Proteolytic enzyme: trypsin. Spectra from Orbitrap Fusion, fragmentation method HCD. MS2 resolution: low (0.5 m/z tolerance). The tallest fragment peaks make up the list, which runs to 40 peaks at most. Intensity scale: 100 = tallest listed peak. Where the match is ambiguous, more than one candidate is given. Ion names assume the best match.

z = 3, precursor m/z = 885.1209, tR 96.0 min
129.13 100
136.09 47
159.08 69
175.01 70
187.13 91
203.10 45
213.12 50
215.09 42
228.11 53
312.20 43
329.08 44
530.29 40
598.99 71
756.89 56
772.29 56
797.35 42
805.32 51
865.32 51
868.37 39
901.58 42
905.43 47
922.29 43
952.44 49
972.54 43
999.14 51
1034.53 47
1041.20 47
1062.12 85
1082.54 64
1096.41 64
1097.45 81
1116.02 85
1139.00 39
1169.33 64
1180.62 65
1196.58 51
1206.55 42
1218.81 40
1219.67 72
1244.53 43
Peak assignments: {"y1": 175.01, "y6": 797.35, "y7": 868.37, "y9": 1097.45, "y10": 1244.53, "y19++": 1116.02, "b8": 952.44, "b17++": 972.54, "imm(Y)": 136.09, "imm(W)": 159.08}
Best hit: KFFPGYVLVQMVM[Oxidation]NDASWHLVR
Confidence: 0.70
Competing matches: KFFPGYVLVQM[Oxidation]VMNDASWHLVR (0.20)
The fragments leave the site open.
Measured neutral mass: 2652.341 Da